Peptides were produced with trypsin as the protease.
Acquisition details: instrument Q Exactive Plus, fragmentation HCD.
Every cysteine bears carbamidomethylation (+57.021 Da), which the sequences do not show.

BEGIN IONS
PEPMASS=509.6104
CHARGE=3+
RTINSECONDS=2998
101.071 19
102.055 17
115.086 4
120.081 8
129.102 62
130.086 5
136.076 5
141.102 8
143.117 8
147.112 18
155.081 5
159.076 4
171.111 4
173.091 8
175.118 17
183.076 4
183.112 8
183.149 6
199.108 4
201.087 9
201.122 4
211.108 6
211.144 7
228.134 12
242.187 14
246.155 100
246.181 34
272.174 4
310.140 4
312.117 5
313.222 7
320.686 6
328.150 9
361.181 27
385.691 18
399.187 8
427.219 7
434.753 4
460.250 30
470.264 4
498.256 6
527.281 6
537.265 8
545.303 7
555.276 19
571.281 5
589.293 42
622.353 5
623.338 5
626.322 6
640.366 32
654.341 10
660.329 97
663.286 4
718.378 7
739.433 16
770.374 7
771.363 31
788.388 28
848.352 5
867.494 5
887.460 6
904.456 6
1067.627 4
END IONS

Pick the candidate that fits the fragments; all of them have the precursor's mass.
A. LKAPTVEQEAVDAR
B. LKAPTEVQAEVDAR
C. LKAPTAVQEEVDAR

Answer: B, LKAPTEVQAEVDAR.

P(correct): 99%
What each peak is: immonium Q = 101.071; immonium E = 102.055; int. PT-CO = 171.111; int. AE-CO = 173.091; y1 = 175.118; int. AE-H2O = 183.076; int. PT = 199.108; int. AE = 201.087; int. VQ = 228.134; b2 = 242.187; y2 = 246.155; int. PTE-H2O = 310.140; b3 = 313.222; b6++ = 320.686; int. PTE = 328.150; y3 = 361.181; y7-H2O++ = 385.691; int. APTE = 399.187; int. PTEV = 427.219; y4 = 460.250; int. PTEVQ = 555.276; y5-H2O = 571.281; y5 = 589.293; b6-H2O = 622.353; b6-NH3 = 623.338; b6 = 640.366; y6 = 660.329; b7 = 739.433; y7-H2O = 770.374; y7-NH3 = 771.363; y7 = 788.388; b8 = 867.494; y8 = 887.460